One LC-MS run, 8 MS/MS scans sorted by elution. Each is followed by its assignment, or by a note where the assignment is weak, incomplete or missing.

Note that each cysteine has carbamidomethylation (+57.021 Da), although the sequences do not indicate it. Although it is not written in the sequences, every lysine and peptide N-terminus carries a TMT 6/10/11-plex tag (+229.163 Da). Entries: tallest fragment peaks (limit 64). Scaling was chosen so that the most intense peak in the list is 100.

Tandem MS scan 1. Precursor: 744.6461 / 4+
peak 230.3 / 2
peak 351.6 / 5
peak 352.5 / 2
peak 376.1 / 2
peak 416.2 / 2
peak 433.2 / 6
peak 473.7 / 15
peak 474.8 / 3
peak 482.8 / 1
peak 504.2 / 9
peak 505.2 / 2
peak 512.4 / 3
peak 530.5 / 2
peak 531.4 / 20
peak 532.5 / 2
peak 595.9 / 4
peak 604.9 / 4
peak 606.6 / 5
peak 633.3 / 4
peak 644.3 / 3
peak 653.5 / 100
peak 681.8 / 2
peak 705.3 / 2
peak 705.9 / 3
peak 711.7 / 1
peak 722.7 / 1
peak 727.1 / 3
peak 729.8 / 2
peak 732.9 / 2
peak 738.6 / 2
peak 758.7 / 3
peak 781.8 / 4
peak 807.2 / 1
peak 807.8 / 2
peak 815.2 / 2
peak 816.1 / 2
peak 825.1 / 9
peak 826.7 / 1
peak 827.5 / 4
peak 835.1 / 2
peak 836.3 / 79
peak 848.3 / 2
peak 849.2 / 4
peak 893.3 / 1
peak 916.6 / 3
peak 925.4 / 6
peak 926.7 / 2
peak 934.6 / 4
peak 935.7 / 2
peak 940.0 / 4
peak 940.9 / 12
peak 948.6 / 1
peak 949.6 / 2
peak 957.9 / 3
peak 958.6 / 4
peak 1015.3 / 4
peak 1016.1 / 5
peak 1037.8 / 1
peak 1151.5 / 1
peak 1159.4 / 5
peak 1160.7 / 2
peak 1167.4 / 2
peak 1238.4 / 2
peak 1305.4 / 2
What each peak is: y2+ at 433.2; b4++ at 473.7; y3+ at 504.2; y3+ iso1 at 505.2; b5++ at 531.4; y4+ at 633.3; b7++ at 653.5; b8++ at 681.8; b16+++ at 825.1; y12++ at 836.3; y9+ at 1159.4; b7+ at 1305.4
Match: KDEDDEN[Deamidated]GPKPNSDLEAGK [medium, 80%]; alternatively KDEDDENGPKPN[Deamidated]SDLEAGK [very low, 15%]
Too few site-determining ions to place the modification firmly.

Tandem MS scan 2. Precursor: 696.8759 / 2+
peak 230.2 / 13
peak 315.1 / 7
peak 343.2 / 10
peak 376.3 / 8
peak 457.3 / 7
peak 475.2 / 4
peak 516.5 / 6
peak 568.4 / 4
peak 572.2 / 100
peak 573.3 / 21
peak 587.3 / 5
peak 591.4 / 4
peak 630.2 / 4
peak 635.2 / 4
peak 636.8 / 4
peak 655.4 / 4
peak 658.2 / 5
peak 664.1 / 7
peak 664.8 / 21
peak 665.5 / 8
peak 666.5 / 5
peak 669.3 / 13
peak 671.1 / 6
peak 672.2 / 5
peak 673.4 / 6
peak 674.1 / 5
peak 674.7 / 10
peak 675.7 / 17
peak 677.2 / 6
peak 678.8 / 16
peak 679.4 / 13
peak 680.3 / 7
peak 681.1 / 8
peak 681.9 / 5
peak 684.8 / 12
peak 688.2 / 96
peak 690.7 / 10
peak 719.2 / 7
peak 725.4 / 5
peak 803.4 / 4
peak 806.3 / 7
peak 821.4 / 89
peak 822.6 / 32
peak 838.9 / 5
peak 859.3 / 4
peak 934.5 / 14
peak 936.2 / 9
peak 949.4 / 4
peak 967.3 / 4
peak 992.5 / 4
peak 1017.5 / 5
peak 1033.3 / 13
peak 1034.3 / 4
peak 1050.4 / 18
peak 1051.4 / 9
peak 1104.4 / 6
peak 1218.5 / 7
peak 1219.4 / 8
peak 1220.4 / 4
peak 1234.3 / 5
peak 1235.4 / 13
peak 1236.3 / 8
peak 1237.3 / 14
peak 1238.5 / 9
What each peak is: a1+ at 315.1; b1+ at 343.2; b2+ at 457.3; b3+ at 572.2; b3+ iso1 at 573.3; y6+ at 587.3; prec-H2O++ at 688.2; b4+ at 719.2; y8-H2O+ at 803.4; b5+ at 806.3; y8+ at 821.4; b6-H2O+ at 859.3; b7+ at 934.5; y9+ at 936.2; b8+ or y10-NH3+ at 1033.3; y10+ at 1050.4; y10+ iso1 at 1051.4; b9+ at 1104.4; b10+ at 1218.5
Match: INDFSAGVANR [high, 99%]
Formula: C57[13C]4H98N17[15N]O19
Precursor error: +0.9 ppm
Cleavages seen: 8 of 10
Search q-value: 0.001
Order taken from the database: A6-G7, V8-A9

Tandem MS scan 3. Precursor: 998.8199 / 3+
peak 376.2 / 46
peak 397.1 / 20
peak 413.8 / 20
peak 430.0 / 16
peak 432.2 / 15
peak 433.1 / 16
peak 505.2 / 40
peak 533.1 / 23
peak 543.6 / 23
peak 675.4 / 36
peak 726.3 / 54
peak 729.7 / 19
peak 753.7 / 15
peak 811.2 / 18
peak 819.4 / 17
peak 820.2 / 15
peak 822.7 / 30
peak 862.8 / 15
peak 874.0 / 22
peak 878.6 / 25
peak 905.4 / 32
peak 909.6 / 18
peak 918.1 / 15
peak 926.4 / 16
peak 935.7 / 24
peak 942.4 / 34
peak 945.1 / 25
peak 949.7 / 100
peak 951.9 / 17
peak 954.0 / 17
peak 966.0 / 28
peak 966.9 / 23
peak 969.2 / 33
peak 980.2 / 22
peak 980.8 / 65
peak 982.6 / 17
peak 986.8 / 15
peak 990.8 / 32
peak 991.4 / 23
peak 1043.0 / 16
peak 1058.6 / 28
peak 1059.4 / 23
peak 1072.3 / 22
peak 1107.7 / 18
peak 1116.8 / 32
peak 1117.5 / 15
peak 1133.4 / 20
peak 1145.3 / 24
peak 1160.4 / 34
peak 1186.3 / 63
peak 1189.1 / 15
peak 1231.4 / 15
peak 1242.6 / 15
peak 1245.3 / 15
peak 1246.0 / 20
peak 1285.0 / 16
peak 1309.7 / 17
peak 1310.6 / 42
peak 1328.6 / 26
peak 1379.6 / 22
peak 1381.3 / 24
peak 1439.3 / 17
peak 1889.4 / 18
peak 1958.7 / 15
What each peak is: y1+ at 376.2; b2+ at 432.2; y2+ or a3+ at 505.2; b3+ at 533.1; y4+ at 675.4; b12-H2O++ at 726.3; y6+ at 819.4; y16++ at 969.2; b8+ at 1058.6; b8+ iso1 at 1059.4; b19++ at 1116.8; y19++ at 1133.4; b20++ at 1160.4; b9+ at 1186.3; b21++ at 1189.1; y21++ at 1231.4; b22++ at 1246.0; y10+ at 1309.7; b23++ at 1310.6
Match: SDTPVEAQ[Deamidated]QPVSSEAMCQGSGLEK [medium, 65%]; alternatively SDTPVEAQQ[Deamidated]PVSSEAMCQGSGLEK [very low, 10%]; alternatively SDTPVEAQQPVSSEAMCQ[Deamidated]GSGLEK [very low, 5%]
Too few site-determining ions to place the modification firmly.
Protein match: WD repeat-containing protein 47 (Wdr47, Q8CGF6)
Residues: 378-401

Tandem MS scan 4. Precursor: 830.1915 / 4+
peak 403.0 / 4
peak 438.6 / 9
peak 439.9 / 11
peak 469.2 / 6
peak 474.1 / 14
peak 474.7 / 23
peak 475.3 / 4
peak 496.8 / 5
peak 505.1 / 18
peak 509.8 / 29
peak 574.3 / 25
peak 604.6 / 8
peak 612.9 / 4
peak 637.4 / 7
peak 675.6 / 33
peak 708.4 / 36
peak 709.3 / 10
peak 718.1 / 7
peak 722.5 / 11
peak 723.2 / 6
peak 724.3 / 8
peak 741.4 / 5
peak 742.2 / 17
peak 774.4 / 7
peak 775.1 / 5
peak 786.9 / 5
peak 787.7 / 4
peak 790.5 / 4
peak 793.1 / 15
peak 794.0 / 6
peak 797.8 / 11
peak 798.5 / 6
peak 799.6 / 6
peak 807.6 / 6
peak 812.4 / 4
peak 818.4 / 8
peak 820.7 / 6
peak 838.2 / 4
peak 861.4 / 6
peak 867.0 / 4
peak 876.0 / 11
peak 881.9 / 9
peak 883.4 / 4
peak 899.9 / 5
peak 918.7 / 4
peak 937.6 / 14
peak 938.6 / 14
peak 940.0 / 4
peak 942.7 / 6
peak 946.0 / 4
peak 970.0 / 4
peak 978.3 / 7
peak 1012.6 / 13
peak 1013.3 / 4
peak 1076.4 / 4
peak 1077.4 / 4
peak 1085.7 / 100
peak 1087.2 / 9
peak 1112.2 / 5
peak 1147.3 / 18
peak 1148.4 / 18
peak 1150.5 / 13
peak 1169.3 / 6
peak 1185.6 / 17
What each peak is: b3+ at 469.2; y2+ at 505.1; b10++ at 509.8; b11++ at 574.3; b5+ at 637.4; y4+ at 675.6; b6+ at 708.4; b6+ iso1 at 709.3; b14++ at 722.5; y5+ at 774.4; b15++ at 786.9; y6+ at 861.4; y17++ at 937.6; y20++ at 1085.7; b11+ at 1147.3; y21++ at 1150.5; y22++ at 1185.6
Match: APAPAAPAAAEPQAEAPAAAASSEQSVAVKE with an M+1 precursor [fairly high, 90%]
Formula: C138[13C]8H236N36[15N]2O49
Cleavages seen: 12 of 30
Protein match: Brain acid soluble protein 1 (Basp1, Q91XV3)
Residues: 196-226
Order taken from the database: A1-A3, P4-A5, P7-A9, P12-A14, A16-Q25, A28-V29, K30-E31

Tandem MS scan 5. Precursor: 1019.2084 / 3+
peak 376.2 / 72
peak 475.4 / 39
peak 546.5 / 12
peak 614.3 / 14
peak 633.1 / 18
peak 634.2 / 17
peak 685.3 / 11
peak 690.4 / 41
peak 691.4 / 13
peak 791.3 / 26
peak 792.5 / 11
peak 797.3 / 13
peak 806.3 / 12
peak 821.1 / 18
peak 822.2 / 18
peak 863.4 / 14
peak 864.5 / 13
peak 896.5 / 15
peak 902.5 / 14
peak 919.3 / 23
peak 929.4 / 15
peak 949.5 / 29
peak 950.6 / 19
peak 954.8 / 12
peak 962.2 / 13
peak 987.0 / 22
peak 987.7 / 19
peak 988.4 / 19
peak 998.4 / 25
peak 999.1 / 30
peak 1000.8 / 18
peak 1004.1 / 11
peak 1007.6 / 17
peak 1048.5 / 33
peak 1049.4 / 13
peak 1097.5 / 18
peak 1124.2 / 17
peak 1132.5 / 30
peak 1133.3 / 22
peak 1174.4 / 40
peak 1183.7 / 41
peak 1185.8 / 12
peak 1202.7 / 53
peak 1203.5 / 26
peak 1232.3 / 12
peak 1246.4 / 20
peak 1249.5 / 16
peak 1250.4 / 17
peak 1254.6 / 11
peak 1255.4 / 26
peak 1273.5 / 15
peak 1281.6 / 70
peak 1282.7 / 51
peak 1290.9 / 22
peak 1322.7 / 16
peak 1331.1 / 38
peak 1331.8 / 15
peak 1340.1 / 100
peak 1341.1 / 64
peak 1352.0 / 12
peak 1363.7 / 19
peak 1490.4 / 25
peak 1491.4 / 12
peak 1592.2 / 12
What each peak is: y1+ at 376.2; y2+ at 475.4; y3+ at 546.5; y4+ at 633.1; y5+ at 690.4; y5+ iso1 at 691.4; y6+ at 791.3; y6+ iso1 at 792.5; b13++ at 797.3; b15-H2O++ or y8-NH3+ at 902.5; y8+ at 919.3; b16++ at 954.8; y9+ at 1048.5; y9+ iso1 at 1049.4; b19++ at 1097.5; b20-H2O++ at 1124.2; b20++ at 1133.3; b21-H2O++ at 1174.4; b21++ at 1183.7; b10+ at 1250.4; y23++ at 1254.6; b25-H2O++ at 1331.8; b11+ at 1363.7
Match: N[Deamidated]GFSSVQATQLQTTQSVEGATGSAVK [low, 45%]; alternatively NGFSSVQATQLQTTQSVEGATGSAVK with an M+1 precursor [very low, 30%]; alternatively NGFSSVQATQ[Deamidated]LQTTQSVEGATGSAVK [very low, 10%]

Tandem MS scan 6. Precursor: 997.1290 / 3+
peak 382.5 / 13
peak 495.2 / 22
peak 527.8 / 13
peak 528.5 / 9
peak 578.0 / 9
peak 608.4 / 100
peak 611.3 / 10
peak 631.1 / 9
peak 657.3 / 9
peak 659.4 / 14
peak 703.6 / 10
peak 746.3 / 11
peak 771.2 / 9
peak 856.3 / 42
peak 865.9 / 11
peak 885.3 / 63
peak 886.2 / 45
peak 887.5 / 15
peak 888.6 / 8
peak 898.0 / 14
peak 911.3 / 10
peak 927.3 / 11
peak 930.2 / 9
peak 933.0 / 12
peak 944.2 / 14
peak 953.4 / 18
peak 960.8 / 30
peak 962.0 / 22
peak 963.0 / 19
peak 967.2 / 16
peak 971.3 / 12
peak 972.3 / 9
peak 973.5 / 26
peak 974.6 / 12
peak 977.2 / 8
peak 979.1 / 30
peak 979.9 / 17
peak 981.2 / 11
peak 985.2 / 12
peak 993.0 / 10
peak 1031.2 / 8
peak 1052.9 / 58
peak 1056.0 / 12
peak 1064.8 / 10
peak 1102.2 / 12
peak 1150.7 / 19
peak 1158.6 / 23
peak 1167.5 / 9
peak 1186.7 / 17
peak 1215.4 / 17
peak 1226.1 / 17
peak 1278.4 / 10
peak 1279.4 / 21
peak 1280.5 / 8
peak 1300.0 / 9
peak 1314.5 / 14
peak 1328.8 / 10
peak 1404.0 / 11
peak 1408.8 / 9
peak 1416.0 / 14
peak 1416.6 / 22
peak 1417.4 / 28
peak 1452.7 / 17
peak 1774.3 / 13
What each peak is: y8++ at 495.2; b3+ at 528.5; y10++ at 608.4; y6-NH3+ at 746.3; y14++ at 856.3; b6+ at 885.3; b6+ iso1 at 886.2; b13++ at 887.5; b14++ at 944.2; y8-H2O+ or y16++ at 971.3; y17++ at 1052.9; y10+ at 1215.4
Match: QGLQNDYTEGCYDLLPEADMDRR with an M+1 precursor [fairly high, 85%]
Formula: C122[13C]4H195N34[15N]O45S2
Cleavages seen: 6 of 22
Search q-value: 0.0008
Protein match: GATOR1 complex protein DEPDC5 (Depdc5, P61460)
Residues: 754-776
Order taken from the database: Q1-L3, Q4-D6, Y7-E9, G10-D13, P16-R23

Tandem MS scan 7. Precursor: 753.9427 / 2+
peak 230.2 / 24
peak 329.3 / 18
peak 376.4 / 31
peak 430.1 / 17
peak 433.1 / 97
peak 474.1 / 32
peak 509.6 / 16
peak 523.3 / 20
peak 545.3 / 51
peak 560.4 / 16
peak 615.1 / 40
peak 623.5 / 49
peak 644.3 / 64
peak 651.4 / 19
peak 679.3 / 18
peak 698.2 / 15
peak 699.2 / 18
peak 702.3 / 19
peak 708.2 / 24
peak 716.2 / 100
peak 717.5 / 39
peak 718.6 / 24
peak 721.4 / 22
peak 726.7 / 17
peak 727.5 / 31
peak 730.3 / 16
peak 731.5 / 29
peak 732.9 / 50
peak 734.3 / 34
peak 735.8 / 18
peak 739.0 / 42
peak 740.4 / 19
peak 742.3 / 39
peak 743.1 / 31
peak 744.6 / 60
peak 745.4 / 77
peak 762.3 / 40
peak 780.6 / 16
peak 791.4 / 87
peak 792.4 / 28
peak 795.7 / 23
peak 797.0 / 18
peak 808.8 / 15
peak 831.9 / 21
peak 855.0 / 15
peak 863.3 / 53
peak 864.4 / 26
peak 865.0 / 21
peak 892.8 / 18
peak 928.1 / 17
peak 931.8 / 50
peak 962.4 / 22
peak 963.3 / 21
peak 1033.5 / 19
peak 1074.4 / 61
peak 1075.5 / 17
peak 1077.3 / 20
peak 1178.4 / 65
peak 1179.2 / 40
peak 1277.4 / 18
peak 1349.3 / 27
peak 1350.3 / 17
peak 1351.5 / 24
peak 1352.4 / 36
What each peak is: y2+ at 433.1; b2+ at 474.1; b3+ at 545.3; b4+ at 644.3; y5-H2O+ at 698.2; y5-NH3+ at 699.2; y5+ at 716.2; prec-H2O++ at 744.6; b5+ at 791.4; b5+ iso1 at 792.4; y6+ at 863.3; y6+ iso1 at 864.4; y7+ at 962.4; y8+ at 1033.5; b8+ at 1074.4; b8+ iso1 at 1075.5
Match: MLAVFPAN[Deamidated]GK [high, 98%]
Formula: C64[13C]8H117N13[15N]2O17S
Precursor error: +1.8 ppm
Cleavages seen: 5 of 9
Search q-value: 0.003
Order taken from the database: M1-L2, P6-N8, G9-K10

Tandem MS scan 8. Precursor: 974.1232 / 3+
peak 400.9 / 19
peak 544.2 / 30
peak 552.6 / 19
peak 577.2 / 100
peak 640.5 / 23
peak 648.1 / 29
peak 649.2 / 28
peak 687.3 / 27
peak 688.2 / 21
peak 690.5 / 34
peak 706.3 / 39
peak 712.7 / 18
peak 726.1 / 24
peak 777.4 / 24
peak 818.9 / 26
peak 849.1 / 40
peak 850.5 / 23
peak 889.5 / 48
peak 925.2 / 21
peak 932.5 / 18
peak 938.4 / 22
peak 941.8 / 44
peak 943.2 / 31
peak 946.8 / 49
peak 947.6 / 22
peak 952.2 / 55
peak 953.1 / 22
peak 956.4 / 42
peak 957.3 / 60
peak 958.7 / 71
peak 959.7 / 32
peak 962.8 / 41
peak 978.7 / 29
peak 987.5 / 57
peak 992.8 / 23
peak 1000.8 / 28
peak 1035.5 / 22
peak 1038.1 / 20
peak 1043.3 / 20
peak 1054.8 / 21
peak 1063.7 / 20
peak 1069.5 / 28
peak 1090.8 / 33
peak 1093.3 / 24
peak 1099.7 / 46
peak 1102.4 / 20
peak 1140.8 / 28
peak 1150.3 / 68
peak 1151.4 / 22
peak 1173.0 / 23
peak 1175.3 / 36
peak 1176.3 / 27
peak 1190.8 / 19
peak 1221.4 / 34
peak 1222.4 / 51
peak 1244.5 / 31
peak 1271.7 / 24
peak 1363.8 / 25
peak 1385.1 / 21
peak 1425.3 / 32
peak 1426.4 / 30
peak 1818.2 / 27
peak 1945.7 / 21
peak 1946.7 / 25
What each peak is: y9++ at 552.6; y4+ at 577.2; b3+ at 687.3; y11++ at 690.5; y5+ at 706.3; y6+ at 777.4; b6+ at 987.5; b7+ at 1150.3; b7+ iso1 at 1151.4; y20++ at 1190.8; b8+ at 1221.4; b20++ at 1244.5
Match: FYFNGEYAGFDEM[Oxidation]QPTAESGGK with an M+1 precursor [medium, 75%]; alternatively FYFN[Deamidated]GEYAGFDEM[Oxidation]QPTAESGGK [very low, 10%]
Protein match: Phosphoserine phosphatase (Psph, Q99LS3)
Residues: 137-158

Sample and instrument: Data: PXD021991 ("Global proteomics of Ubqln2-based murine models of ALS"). Species in the dataset: Homo sapiens and Mus musculus. Sample conditions: material: hippocampus; tmt channels: Ubqln2 knockout and wild type littermates mixed; method: TMT10-plex SPS-MS3, Orbitrap Fusion; fraction: 7. For digestion, trypsin was used. Ions fragmented via CID. MS2 resolution: low (0.5 m/z tolerance).